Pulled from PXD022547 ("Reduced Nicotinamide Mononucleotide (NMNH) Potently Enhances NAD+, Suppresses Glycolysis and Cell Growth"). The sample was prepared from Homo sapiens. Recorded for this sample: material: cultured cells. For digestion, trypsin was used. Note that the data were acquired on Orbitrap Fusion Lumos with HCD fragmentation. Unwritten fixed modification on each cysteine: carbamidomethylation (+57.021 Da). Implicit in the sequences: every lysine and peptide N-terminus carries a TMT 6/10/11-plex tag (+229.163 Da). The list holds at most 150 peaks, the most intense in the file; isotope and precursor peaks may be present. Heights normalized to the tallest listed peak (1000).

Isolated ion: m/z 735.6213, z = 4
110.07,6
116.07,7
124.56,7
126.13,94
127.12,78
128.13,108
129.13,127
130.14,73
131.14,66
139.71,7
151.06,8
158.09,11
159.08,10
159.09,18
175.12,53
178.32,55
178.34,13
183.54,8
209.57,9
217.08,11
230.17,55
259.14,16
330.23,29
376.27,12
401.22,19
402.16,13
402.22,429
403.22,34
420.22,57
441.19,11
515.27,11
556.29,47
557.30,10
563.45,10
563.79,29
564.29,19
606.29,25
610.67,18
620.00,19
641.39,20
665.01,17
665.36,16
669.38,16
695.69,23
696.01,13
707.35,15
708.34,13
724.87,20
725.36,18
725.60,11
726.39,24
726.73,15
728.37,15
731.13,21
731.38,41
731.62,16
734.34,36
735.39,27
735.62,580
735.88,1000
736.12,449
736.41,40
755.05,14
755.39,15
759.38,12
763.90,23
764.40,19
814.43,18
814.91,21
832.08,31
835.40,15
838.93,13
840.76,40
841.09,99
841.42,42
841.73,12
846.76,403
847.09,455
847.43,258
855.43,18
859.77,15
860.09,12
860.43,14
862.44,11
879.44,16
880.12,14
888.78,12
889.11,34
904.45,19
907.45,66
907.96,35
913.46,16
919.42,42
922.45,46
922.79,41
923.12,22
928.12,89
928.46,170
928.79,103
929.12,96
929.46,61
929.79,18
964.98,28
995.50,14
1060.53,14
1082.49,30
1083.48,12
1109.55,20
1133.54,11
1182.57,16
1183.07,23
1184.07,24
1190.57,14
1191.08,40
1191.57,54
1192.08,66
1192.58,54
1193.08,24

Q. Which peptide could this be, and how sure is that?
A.
#1 GDPGLGERDWTSKYGQGAGEGSTR: near certain

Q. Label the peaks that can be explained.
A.
reporter: 126.13
reporter: 127.12
reporter: 128.13
reporter: 129.13
reporter: 130.14
reporter: 131.14
y1-NH3: 158.09
imm. W: 159.09
y1: 175.12
cleaved tag: 230.17
y2-NH3: 259.14
b2: 402.22
b2 M+1: 403.22
y4: 420.22
b4: 556.29
b4 M+1: 557.30
b9++: 563.79
b9++ M+1: 564.29
y6: 606.29
b13+++: 620.00
a5: 641.39
b5: 669.38
y17+++: 695.69
b11++: 707.35
b6: 726.39
precursor-H2O++++: 731.13
precursor-NH3++++: 731.38
precursor++++: 735.62
precursor++++ M+1: 735.88
precursor++++ M+2: 736.12
b17+++: 755.05
b17+++ M+1: 755.39
y13++: 763.90
y13++ M+1: 764.40
y14++: 814.43
b20+++: 840.76
b20+++ M+1: 841.09
b20+++ M+2: 841.42
y22+++: 846.76
y22+++ M+1: 847.09
y22+++ M+2: 847.43
b7: 855.43
b21+++: 859.77
b22+++: 888.78
b22+++ M+1: 889.11
y15++: 907.45
y15++ M+1: 907.96
y10: 919.42
b23+++: 922.45
b23+++ M+1: 922.79
b23+++ M+2: 923.12
y16++: 964.98
y11: 1082.49
y11 M+1: 1083.48
b9-NH3: 1109.55
y20-NH3++: 1184.07

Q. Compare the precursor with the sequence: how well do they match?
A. Error in ppm: -0.5 (calculated m/z 735.6217).